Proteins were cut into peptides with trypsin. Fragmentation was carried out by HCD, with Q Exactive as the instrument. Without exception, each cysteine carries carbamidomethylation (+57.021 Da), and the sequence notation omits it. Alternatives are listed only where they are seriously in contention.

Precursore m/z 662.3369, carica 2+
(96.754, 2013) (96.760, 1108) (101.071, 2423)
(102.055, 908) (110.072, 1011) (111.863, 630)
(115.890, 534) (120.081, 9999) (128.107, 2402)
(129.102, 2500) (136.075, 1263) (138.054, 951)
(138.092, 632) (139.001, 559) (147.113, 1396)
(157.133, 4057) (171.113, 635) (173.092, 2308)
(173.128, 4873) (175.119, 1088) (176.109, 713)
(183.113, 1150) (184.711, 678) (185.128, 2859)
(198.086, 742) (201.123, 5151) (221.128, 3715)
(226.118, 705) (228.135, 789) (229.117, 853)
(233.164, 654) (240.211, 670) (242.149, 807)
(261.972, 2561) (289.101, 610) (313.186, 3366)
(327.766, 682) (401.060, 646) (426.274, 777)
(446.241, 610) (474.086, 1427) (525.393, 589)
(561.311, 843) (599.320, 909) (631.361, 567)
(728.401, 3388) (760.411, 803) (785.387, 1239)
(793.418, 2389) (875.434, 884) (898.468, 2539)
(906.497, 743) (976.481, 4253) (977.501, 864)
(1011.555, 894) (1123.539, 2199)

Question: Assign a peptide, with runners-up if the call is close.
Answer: VTFTDEEILEK - 99%

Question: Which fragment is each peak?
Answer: 102.055: Imm-E, 120.081: Imm-F, 129.102: y1-H2O+, 147.113: y1+, 173.128: a2+, 183.113: b2-H2O+, 201.123: b2+, 631.361: y5+, 760.411: y6+, 875.434: y7+, 976.481: y8+, 1123.539: y9+

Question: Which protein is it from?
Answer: Ras-GAP domain-containing protein (TRIADDRAFT_37304, B3RR54, Trichoplax adhaerens), residues 146 to 156.